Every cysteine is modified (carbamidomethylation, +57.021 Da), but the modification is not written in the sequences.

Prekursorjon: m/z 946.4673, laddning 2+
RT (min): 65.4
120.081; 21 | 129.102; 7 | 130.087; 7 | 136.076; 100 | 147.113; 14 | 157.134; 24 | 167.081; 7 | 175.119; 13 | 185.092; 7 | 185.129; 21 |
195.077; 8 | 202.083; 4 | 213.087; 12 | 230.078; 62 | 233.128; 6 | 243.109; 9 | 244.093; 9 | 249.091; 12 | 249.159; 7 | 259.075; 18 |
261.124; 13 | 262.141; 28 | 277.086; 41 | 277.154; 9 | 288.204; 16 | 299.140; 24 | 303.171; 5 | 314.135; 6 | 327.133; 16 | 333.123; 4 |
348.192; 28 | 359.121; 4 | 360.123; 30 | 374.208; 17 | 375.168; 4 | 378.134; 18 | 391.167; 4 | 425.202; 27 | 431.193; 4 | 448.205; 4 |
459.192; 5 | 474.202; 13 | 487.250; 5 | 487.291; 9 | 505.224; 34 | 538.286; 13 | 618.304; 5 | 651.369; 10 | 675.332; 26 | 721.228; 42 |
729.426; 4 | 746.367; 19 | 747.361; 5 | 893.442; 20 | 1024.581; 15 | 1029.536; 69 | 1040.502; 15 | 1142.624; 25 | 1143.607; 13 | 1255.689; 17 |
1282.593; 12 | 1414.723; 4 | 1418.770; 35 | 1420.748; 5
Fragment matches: y1 = 147.11, y2 = 262.14, y4 = 448.21, y5 = 505.22, y6 = 618.30, y7 = 675.33, y8 = 746.37, y9 = 893.44, y10 = 1040.50, y12 = 1282.59, b2 = 185.13, b3 = 348.19, y1-H2O = 129.10, y1-NH3 = 130.09, a2 = 157.13, internal GGE = 244.09, internal GGED = 359.12, imm F = 120.08, imm Y = 136.08
Sequence: AIYYVNQFFAGIGGEDK
How sure: near certain
Mods: none; Calculated monoisotopic mass: 1890.9152 Da; Share of listed intensity explained: 37%; Backbone bonds with an ion: 12 of 16; Protein: Betaine reductase complex component B subunitgamma (TPE_0062, S5ZRD6); Order not shown by the fragments: A1-I2, Y4-V5, N6-Q7, G14-E15
Apparently also in the isolation window: M[Oxidation]ETVFENPYILIYDK, 2+, precursor 945.97. Ions: b2 = 277.09, b3 = 378.13, y3 = 425.20, y4 = 538.29, y5 = 651.37, y11 = 1414.72

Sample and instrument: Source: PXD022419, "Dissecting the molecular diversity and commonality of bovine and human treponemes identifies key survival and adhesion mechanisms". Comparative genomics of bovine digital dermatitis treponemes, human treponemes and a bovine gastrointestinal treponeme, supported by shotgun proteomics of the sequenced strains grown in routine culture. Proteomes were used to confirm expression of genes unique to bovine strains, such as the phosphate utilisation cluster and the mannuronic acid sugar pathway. The sample: organism: Treponema pedis; material: cell pellet. Peptides were produced with trypsin as the protease. Spectrometer: Q Exactive.